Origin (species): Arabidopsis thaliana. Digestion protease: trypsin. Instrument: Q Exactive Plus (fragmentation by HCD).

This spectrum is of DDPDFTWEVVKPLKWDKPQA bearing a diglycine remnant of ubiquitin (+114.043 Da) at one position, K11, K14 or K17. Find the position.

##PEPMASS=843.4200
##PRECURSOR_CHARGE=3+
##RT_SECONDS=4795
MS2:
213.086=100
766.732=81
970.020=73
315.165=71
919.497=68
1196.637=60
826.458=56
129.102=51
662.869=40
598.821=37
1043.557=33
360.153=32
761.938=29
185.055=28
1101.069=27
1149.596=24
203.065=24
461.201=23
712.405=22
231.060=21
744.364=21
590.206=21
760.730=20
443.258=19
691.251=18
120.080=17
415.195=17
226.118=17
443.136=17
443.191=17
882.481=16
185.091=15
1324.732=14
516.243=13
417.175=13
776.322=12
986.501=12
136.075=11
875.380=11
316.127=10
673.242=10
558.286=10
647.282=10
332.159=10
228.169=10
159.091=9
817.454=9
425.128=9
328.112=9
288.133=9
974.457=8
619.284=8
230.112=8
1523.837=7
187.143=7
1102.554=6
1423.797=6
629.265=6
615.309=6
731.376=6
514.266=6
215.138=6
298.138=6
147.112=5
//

site: K14 | peptide: DDPDFTWEVVKPLK[+114.0429]WDKPQA. Judged by y9 2+ at 598.821, y7 at 986.501 and y9 at 1196.637, the fit is to K14 and not to K11. A fit to y4 at 443.258, y5 at 558.286 and y6 at 744.364 is obtained with K14 and not with K17.

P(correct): 99%
Interpreted peaks:
213.09: internal DP
766.73: y18 3+
970.02: y15 2+
315.17: y3
919.50: y14 2+
1196.64: y9
826.46: y13 2+
662.87: y10 2+
598.82: y9 2+
1043.56: y16 2+
360.15: internal PDF
761.94: y12 2+
1101.07: y17 2+
1149.60: y18 2+
203.07: a2
461.20: internal PDFT
712.41: y11 2+
231.06: b2
744.36: y6
590.21: b5
443.26: y4
691.25: b6
120.08: immonium F
415.20: internal WEV
226.12: internal PQ
443.14: b4
882.48: internal PLK[+114.0429]WDK
185.09: internal DP-CO
1324.73: y10
516.24: internal TWEV
417.18: internal TWE
776.32: internal PDFTWE
986.50: y7
316.13: internal WE
673.24: b6-H2O
558.29: y5
647.28: internal PDFTW
228.17: internal VK
159.09: immonium W
817.45: y13-H2O 2+
425.13: b4-H2O
328.11: b3
288.13: internal TW
1423.80: y11
514.27: internal WEVV
298.14: y3-NH3